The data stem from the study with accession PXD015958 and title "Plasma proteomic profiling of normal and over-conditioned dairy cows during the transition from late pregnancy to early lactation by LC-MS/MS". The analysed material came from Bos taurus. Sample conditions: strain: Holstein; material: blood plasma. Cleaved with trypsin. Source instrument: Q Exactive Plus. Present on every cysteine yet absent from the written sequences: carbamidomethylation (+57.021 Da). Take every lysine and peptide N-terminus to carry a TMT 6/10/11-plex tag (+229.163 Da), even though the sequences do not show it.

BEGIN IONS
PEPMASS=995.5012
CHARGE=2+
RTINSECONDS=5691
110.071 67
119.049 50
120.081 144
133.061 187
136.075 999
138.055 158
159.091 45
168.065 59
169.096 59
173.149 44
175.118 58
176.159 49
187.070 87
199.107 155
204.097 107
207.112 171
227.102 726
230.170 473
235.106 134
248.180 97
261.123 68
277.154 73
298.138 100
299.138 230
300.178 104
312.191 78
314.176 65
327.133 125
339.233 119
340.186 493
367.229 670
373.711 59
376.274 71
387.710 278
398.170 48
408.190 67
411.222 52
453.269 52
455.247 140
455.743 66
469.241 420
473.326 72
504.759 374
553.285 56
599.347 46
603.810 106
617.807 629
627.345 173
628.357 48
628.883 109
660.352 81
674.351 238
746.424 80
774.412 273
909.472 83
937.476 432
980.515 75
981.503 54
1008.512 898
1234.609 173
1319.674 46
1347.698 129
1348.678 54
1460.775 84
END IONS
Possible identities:
  HPYFYAPELLYYAN 99%
Intensity explained: 75% | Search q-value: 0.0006 | Species: Bos taurus | Observed mass: 1988.988 Da | Specificity: one end was not made by the enzyme | Order not fixed by the main ion series: P2-Y3
Marked peaks: 133.061 is y1 +N; 204.097 is y2 +A; 367.229 is b1 +H; 627.345 is b3 +PY; 774.412 is b4 +F; 937.476 is b5 +Y; 1008.512 is b6 +A; 553.285 is b7^2+ +P; 1234.609 is b8 +E; 617.807 is b8^2+; 1347.698 is b9 +L; 674.351 is b9^2+; 1460.775 is b10 +L; 187.070 is y2-NH3; 339.233 is a1; 599.347 is a3; 980.515 is a6; 169.096 is int AP; 199.107 is int PE-CO; 207.112 is int YA-CO; 227.102 is int PE; 235.106 is int YA; 261.123 is int PY; 277.154 is int LY; 298.138 is int APE; 299.138 is int YY-CO; 327.133 is int YY; 340.186 is int PEL; 398.170 is int YYA; 408.190 is int PYF; 411.222 is int APEL; 453.269 is int PELL; 110.071 is H immonium; 120.081 is F immonium; 136.075 is Y immonium; 230.170 is tag ion